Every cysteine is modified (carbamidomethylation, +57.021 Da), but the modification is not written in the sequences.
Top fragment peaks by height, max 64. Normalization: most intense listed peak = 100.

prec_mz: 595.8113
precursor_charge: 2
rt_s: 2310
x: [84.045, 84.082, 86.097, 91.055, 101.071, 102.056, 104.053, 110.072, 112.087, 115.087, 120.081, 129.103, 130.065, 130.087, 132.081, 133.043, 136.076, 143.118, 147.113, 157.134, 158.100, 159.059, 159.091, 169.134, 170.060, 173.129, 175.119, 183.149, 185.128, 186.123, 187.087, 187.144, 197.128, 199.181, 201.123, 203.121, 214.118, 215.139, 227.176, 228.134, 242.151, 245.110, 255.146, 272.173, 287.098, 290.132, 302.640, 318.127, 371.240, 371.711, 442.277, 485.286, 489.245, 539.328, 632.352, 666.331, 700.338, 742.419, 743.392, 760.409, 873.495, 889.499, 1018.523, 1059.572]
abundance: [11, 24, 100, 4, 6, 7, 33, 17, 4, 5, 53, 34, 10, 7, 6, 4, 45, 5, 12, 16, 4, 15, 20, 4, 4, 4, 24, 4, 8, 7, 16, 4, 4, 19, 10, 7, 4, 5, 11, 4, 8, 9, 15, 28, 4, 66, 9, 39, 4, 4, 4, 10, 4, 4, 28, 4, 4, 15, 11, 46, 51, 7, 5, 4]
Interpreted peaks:
mz,ion
175.119,y1
272.173,y2
371.240,y3
485.286,y4
632.352,y5
760.409,y6
873.495,y7
1059.572,y8
318.127,b2
255.146,y2-NH3
290.132,a2
169.134,internal-VP-CO
186.123,internal-NV-CO
197.128,internal-VP
214.118,internal-NV
242.151,internal-IQ
489.245,internal-QFNV
84.045,imm Q-NH3
86.097,imm L/I
101.071,imm Q
104.053,imm M
112.087,imm R-NH3
120.081,imm F
159.091,imm W
Best hit: MWIQFNVPR - high
Modifications: none | Formula: C56H83N15O12S | Precursor error: +1.2 ppm | Protein: Proteasome activator pa28 REG alpha beta subunit (EmuJ_000544000, A0A068Y4L6) | Residues: 129-137

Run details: The sample comes from Echinococcus multilocularis. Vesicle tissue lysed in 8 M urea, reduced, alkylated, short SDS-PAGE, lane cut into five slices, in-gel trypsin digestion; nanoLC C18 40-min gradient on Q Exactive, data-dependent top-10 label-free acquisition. Recorded for this sample: material: metacestode vesicle tissue; method: nanoLC C18, Q Exactive, data-dependent label-free. Peptides were produced with trypsin as the protease. The method of fragmentation was HCD.